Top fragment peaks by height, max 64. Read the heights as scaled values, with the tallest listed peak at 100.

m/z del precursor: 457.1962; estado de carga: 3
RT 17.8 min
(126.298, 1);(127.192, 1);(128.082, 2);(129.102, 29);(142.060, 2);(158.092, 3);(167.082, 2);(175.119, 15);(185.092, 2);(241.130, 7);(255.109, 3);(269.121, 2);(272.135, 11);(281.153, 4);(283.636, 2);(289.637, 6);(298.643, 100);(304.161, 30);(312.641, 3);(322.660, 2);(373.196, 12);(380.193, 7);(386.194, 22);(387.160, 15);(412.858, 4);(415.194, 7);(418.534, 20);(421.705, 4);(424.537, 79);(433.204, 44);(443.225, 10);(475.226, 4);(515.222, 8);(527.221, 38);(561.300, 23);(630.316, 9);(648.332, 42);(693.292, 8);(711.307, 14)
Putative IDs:
  DRDAS[+79.9663]PSKEER [99%]
Mods: phosphorylation on S5
Formula: C50H85N18O25P
Theoretical neutral mass: 1368.5671 Da
Mass error: -0.2 ppm
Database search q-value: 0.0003
Protein's organism: Homo sapiens
Neutral mass: 1368.567 Da
Identified fragments: y_1 (175.119), y_2 (304.161), y_3 (433.204), y_4 (561.300), y_4^2 (281.153), y_5 (648.332), y_6^2 (373.196), b_2 (272.135), b_3 (387.160), y_1-NH3 (158.092), y_3-H2O (415.194), y_5-H2O (630.316), y_8-H3PO4^2 (443.225), b_2-NH3 (255.109), b_5-H3PO4 (527.221), b_6-H3PO4^2 (312.641), b_7-H3PO4 (711.307), prec-H3PO4^3 (424.537), PS-H2O internal (167.082), PS internal (185.092)

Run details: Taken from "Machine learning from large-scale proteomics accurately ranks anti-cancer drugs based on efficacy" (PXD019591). This sample is of Homo sapiens origin. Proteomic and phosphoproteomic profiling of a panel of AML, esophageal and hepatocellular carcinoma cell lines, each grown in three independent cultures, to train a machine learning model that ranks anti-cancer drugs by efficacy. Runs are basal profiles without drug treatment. Conditions of this sample: material: cancer cell line. Enzymatic digestion was performed using trypsin. The instrument used was Q Exactive Plus.